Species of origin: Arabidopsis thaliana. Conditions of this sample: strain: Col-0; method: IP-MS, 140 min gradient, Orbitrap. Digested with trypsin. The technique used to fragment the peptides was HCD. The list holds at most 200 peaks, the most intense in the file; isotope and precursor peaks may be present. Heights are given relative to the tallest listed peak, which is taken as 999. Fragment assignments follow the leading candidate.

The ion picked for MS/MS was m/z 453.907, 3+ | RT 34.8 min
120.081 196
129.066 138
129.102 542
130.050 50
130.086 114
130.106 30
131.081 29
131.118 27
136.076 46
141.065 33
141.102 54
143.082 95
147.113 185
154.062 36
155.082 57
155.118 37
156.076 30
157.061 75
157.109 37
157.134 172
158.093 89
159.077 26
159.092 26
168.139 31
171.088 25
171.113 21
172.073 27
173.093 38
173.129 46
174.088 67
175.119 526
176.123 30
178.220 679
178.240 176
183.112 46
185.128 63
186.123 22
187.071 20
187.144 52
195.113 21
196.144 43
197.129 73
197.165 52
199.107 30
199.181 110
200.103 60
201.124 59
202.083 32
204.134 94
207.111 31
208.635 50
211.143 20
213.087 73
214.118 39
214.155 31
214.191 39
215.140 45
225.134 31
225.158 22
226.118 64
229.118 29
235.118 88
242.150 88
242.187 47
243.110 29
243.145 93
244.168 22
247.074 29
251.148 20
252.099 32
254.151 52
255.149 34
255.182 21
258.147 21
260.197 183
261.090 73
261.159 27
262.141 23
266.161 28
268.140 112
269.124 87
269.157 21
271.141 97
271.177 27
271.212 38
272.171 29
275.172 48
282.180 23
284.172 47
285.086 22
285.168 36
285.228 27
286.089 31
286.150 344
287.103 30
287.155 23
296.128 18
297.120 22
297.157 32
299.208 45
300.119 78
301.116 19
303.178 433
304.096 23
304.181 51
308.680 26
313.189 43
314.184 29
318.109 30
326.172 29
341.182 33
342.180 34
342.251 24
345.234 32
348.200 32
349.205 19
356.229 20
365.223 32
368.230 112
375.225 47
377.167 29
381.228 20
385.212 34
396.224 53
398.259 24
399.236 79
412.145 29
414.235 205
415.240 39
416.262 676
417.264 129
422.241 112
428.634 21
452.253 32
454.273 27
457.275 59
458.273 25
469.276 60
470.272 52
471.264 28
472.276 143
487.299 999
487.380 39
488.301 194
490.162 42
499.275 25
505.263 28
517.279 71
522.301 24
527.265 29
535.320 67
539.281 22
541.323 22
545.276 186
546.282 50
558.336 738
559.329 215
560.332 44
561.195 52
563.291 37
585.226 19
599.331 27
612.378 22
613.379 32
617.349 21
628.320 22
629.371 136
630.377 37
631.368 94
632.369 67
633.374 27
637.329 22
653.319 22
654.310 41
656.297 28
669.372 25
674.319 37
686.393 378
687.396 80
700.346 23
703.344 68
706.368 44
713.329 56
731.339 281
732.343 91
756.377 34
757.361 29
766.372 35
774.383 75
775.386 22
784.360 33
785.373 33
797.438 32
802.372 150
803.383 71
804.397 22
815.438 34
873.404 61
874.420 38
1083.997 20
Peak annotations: 487.30 y4; 558.34 y5; 416.26 y3; 175.12 y1; 303.18 y2; 686.39 y7; 286.15 y2-17; 731.34 b7; 414.24 b4; 488.30 y4 isotope; 545.28 b5; 157.13 int(AI-28); 802.37 b8; 129.07 int(GA); 629.37 y6; 417.26 y3 isotope; 271.14 int(GAAA); 143.08 int(AA); 732.34 b7 isotope; 158.09 y1-17; 242.15 int(IQ); 687.40 y7 isotope; 399.24 y3-17; 774.38 a8; 261.09 int(ME); 803.38 b8 isotope; 517.28 a5; 703.34 a7; 185.13 int(AI); 200.10 int(GAA); 713.33 b7-18; 141.10 b3-18(2+); 396.22 b4-18; 470.27 y4-17; 304.18 y2 isotope; 546.28 b5 isotope; 208.64 y3(2+); 242.19 b2; 299.21 b3; 313.19 int(AIQ); 214.12 int(AAA); 415.24 b4 isotope; 214.19 a2; 271.21 a3; 157.11 y1-18; 674.32 b6; 630.38 y6 isotope; 285.17 y2-18; 815.44 y8; 784.36 b8-18; 214.16 int(IQ-28); 176.12 y1 isotope; 199.11 b4-17(2+); 527.27 b5-18; 247.07 int(DM); 159.08 int(EG-28); 669.37 y7-17; 304.10 int(GDM); 282.18 b3-17; 287.16 y2-17 isotope; 775.39 a8 isotope; 225.16 b2-17; 171.11 int(IG); 187.07 int(EG)
Assignment: KIGDMEGAAAIQR [very strong, 99%]
Order taken from the database: K1-I2